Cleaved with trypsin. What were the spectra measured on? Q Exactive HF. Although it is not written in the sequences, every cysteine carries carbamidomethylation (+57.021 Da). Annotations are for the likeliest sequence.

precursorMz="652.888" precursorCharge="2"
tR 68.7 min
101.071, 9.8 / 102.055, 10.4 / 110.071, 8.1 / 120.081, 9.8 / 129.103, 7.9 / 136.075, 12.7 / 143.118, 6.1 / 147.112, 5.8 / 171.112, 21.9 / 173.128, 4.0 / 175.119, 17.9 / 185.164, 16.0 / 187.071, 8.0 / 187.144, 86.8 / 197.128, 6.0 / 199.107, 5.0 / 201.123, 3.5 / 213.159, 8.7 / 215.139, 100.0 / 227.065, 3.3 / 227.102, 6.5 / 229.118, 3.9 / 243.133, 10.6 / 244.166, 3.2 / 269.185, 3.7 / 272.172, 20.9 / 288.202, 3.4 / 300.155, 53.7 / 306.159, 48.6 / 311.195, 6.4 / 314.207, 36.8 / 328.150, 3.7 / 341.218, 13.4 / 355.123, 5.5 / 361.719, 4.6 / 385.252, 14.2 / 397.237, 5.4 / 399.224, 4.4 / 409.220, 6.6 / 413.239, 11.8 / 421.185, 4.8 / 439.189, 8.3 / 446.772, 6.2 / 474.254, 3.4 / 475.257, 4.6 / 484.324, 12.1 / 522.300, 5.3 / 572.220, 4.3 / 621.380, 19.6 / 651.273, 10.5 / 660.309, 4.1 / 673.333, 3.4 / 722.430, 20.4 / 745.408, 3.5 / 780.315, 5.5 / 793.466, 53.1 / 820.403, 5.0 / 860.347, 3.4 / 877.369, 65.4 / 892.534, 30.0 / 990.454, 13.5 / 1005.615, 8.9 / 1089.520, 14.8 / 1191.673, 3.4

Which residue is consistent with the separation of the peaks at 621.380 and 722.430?
The separation is 101.050, consistent with threonine (T) at residue mass 101.048.

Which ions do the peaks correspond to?
175.119 y1; 272.172 y2; 385.252 y3; 484.324 y4; 621.380 y5; 722.430 y6; 361.719 y6^2+; 793.466 y7; 397.237 y7^2+; 892.534 y8; 446.772 y8^2+; 1005.615 y9; 1191.673 y11; 171.112 b2; 300.155 b3; 413.239 b4; 143.118 a2; 399.224 internal GELV; 409.220 internal VATH; 102.055 imm. E; 110.071 imm. H

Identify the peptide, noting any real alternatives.
LGELVATHVIPR
Reliability: 99%
Next best: none

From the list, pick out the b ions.
b2, b3 and b4.